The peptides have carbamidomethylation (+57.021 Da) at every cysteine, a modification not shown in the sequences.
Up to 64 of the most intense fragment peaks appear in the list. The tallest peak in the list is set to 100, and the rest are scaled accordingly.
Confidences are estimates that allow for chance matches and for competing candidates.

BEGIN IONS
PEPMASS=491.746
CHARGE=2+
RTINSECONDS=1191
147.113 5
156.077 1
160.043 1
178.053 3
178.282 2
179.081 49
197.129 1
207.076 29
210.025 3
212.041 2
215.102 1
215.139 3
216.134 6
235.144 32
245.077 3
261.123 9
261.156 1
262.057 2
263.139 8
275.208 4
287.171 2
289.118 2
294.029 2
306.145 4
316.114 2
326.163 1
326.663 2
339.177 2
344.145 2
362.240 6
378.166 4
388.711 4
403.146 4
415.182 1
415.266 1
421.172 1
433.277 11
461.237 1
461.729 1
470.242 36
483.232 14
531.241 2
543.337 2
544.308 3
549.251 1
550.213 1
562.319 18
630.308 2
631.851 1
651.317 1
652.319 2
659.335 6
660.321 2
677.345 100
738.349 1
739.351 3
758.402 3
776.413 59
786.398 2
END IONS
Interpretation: [+43.0058]-YVDEASKK (more likely than not)
Measured neutral mass: 981.477 Da
Assigned peaks:
| m/z | ion |
|---|---|
| 147.113 | y(1) |
| 179.081 | a(1) |
| 207.076 | b(1) |
| 215.102 | internal VD |
| 216.134 | internal SK |
| 245.077 | internal DE |
| 275.208 | y(2) |
| 287.171 | internal ASK |
| 306.145 | b(2) |
| 316.114 | internal DEA |
| 339.177 | y(6)²⁺ |
| 344.145 | internal VDE |
| 362.240 | y(3) |
| 388.711 | y(7)²⁺ |
| 403.146 | internal DEAS |
| 415.182 | internal VDEA |
| 415.266 | y(4)-H2O |
| 421.172 | b(3) |
| 433.277 | y(4) |
| 483.232 | precursor-NH3²⁺ |
| 544.308 | y(5)-H2O |
| 550.213 | b(4) |
| 562.319 | y(5) |
| 659.335 | y(6)-H2O |
| 660.321 | y(6)-NH3 |
| 677.345 | y(6) |
| 758.402 | y(7)-H2O |
| 776.413 | y(7) |

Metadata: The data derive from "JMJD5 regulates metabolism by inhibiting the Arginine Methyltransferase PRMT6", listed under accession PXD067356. The study's record names Homo sapiens and Mus musculus. Conditions of this sample: genotype: JMJD5 catalytically dead mutant. The protease used was trypsin. Run on Orbitrap Fusion Lumos, fragmented with HCD.